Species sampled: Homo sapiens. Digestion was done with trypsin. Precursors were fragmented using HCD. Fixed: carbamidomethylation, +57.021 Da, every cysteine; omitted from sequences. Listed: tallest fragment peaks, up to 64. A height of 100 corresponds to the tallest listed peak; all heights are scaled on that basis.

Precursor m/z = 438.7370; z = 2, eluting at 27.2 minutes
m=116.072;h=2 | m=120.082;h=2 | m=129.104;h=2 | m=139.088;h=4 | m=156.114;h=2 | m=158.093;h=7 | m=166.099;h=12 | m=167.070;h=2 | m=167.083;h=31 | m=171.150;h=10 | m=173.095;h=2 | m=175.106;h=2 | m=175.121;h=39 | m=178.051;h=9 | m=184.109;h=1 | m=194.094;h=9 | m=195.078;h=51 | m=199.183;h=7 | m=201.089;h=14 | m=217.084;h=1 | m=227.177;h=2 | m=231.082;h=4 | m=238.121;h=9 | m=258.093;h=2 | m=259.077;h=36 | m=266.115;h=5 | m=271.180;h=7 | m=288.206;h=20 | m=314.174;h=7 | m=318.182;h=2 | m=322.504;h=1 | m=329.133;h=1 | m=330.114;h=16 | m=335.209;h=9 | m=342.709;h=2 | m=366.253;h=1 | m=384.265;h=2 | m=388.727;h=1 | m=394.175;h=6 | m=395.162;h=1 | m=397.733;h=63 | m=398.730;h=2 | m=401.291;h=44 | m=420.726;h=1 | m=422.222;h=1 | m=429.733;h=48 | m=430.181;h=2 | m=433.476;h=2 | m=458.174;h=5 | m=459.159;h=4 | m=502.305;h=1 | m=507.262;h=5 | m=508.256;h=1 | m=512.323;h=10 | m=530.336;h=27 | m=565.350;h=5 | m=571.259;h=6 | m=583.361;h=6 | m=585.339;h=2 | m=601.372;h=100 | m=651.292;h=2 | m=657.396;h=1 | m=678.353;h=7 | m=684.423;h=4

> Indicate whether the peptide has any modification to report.
Yes. Mods: oxidation on M2.

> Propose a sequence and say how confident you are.
- QM[Oxidation]AELLR, almost certain

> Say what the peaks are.
175.12 [y1] | 288.21 [y2] | 401.29 [y3] | 530.34 [y4] | 601.37 [y5] | 158.09 [y1-NH3] | 271.18 [y2-NH3] | 384.27 [y3-NH3] | 512.32 [y4-H2O] | 583.36 [y5-H2O] | 258.09 [b2-H2O] | 259.08 [b2-NH3] | 329.13 [b3-H2O] | 330.11 [b3-NH3] | 458.17 [b4-H2O] | 459.16 [b4-NH3] | 571.26 [b5-H2O] | 429.73 [parent-H2O 2+] | 173.10 [internal-AE-CO] | 199.18 [internal-LL-CO] | 201.09 [internal-AE] | 227.18 [internal-LL] | 314.17 [internal-AEL]